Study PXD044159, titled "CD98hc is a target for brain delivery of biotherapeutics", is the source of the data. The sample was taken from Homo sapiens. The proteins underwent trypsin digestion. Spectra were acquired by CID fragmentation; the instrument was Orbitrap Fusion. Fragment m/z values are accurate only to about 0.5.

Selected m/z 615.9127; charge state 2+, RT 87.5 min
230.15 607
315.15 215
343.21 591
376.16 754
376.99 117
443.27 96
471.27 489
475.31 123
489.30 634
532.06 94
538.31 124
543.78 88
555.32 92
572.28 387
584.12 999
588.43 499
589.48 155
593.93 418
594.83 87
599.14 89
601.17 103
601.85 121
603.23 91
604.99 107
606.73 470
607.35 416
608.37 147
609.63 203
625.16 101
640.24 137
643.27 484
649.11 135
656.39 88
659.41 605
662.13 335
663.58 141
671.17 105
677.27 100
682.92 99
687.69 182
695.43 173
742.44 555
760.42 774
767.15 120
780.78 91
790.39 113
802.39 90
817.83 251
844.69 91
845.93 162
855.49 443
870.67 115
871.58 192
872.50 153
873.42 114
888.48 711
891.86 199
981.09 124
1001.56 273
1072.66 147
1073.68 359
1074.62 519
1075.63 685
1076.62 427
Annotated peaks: 315.15 = a1 | 343.21 = b1 | 376.16 = y1 | 376.99 = y1 M+1 | 443.27 = a2 | 471.27 = b2 | 489.30 = y2 | 555.32 = b3-17 | 572.28 = b3 | 588.43 = y3 | 589.48 = y3 M+1 | 606.73 = prec-18(2+) | 643.27 = b4 | 659.41 = y4 | 742.44 = b5 | 760.42 = y5 | 855.49 = b6 | 888.48 = y6
Matches:
* [TMT6plex]-LQTAVLK[TMT6plex] (confidence 99%)
Mods: a TMT 6/10/11-plex tag on the N-terminus and a TMT 6/10/11-plex tag on K7
Molecular formula: C51[13C]8H105N11[15N]2O14
Theoretical neutral mass: 1229.8113 Da
Error: -0.4 ppm
From protein: Caldesmon (CALD1, Q05682)
Taxon: Homo sapiens